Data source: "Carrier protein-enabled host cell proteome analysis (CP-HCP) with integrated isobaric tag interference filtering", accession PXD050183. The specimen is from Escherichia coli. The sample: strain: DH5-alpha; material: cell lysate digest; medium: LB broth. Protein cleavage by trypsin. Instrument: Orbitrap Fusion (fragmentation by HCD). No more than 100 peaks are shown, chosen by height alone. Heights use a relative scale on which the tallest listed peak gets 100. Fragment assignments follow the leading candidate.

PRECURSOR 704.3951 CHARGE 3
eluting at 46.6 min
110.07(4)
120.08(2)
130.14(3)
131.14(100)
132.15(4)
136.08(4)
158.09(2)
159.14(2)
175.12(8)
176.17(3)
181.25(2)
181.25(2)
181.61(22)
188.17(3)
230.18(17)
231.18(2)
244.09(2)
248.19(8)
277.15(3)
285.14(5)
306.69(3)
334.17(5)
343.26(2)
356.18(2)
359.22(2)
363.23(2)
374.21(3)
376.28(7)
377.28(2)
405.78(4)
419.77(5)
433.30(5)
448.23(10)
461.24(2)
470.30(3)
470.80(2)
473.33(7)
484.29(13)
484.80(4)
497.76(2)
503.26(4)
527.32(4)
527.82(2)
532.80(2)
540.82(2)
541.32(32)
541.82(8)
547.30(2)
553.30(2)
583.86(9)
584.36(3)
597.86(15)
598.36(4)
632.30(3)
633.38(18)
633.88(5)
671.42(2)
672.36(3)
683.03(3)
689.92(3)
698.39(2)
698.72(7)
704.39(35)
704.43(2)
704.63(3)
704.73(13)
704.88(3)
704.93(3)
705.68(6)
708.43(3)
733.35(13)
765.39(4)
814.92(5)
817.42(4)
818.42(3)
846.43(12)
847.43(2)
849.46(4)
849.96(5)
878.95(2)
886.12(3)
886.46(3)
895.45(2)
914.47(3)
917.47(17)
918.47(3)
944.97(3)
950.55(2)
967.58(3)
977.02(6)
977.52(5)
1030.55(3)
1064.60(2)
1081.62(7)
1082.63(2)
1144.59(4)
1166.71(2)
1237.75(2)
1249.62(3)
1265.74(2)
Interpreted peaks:
m/z 175.12: y1
m/z 374.21: y3
m/z 503.26: y4
m/z 632.30: y5
m/z 733.35: y6
m/z 846.43: y7
m/z 917.47: y8
m/z 1030.55: y9
m/z 1144.59: y10
m/z 814.92: y14^2
m/z 306.69: b3^2
m/z 363.23: b4^2
m/z 419.77: b5^2
m/z 967.58: b6
m/z 484.29: b6^2
m/z 1081.62: b7
m/z 541.32: b7^2
m/z 597.86: b8^2
m/z 1265.74: b9
m/z 633.38: b9^2
m/z 689.92: b10^2
m/z 158.09: y1-NH3
m/z 708.43: b4-NH3
m/z 950.55: b6-NH3
m/z 1064.60: b7-NH3
m/z 532.80: b7-NH3^2
m/z 1237.75: a9
m/z 698.39: prec-H2O^3
m/z 698.72: prec-NH3^3
m/z 704.39: prec^3
m/z 244.09: int. EN
m/z 130.14: tag reporter
m/z 131.14: tag reporter
m/z 132.15: tag reporter isotope
m/z 484.80: b6^2 isotope
m/z 541.82: b7^2 isotope
m/z 598.36: b8^2 isotope
m/z 633.88: b9^2 isotope
m/z 704.73: prec^3 isotope
m/z 847.43: y7 isotope
m/z 918.47: y8 isotope
m/z 1082.63: b7 isotope
Leading candidate: [TMT6plex]-RPELLENLALTEEQAR, firm, 99%
Formula: C88[13C]4H156N25[15N]O30 | Intensity explained: 62% | Cleavages seen: 13 of 15 | Species: Escherichia coli | Neutral mass: 2110.163 Da | Order not shown by the fragments: R1-P2, Q14-A15